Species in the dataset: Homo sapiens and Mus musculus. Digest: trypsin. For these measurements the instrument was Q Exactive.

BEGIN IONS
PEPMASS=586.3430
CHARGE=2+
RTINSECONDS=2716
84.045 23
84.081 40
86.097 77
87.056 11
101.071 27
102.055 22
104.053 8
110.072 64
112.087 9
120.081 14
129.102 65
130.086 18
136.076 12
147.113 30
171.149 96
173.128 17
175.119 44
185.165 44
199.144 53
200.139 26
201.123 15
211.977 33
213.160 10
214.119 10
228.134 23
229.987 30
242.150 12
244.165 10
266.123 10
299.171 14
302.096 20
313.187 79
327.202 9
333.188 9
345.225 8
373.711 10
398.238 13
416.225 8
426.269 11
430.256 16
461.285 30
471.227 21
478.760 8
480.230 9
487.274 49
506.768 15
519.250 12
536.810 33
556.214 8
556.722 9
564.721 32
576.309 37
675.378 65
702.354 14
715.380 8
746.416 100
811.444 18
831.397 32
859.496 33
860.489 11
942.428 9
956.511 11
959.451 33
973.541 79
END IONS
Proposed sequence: VVNLAVDKTGR
Confidence: high
Theoretical neutral mass: 1170.6721 Da; Precursor mass error: -0.5 ppm; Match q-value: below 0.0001; Measured neutral mass: 1170.671 Da
Interpreted peaks:
ion	m/z
Imm-K-17	84.081
Imm-L/I	86.097
Imm-N	87.056
Imm-R-17	112.087
a2	171.149
y1	175.119
b2	199.144
internal NL-28	200.139
internal VN	214.119
internal NL	228.134
internal NLA	299.171
b3	313.187
internal VNL	327.202
y3	333.188
y7(2+)	373.711
internal VNLA	398.238
b4	426.269
y8(2+)	430.256
y4	461.285
y9-17(2+)	478.760
y9(2+)	487.274
y10(2+)	536.810
y5	576.309
y6	675.378
y7	746.416
y8	859.496
y9-17	956.511
y9	973.541